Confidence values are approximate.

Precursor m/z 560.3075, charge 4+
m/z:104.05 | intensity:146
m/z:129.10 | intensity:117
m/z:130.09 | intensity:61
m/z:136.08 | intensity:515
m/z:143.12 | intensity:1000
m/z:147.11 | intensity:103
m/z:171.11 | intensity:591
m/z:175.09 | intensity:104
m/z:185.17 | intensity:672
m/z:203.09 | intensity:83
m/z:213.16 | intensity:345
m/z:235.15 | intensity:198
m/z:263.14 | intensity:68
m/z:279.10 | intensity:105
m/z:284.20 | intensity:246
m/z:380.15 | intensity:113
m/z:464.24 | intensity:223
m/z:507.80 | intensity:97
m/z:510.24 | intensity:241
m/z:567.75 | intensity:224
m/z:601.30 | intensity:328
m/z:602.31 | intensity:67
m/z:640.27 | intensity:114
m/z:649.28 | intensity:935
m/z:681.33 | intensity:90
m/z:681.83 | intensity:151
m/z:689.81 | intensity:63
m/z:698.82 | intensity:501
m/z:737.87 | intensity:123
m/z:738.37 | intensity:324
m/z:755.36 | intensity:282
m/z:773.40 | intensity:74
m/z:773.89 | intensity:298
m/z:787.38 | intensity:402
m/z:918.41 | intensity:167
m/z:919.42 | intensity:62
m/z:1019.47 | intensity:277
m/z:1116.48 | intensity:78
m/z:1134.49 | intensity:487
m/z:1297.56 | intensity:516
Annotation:
y1 +K 147.11
y9^2 507.80
y1-18 129.10
y1-17 130.09
imm(Y) 136.08
Best match: YGYILKDEEIPTEEGIIKK (weak)
Neutral mass: 2237.201 Da

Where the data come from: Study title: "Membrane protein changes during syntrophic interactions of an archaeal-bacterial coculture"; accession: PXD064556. Species in the dataset: Nitratidesulfovibrio vulgaris str. Hildenborough and Methanococcus maripaludis S2. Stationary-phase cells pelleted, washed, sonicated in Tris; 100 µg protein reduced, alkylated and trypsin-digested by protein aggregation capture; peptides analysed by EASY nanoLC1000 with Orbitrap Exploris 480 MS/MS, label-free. The enzyme used for digestion was trypsin. Instrument = Orbitrap Exploris 480; fragmentation = HCD.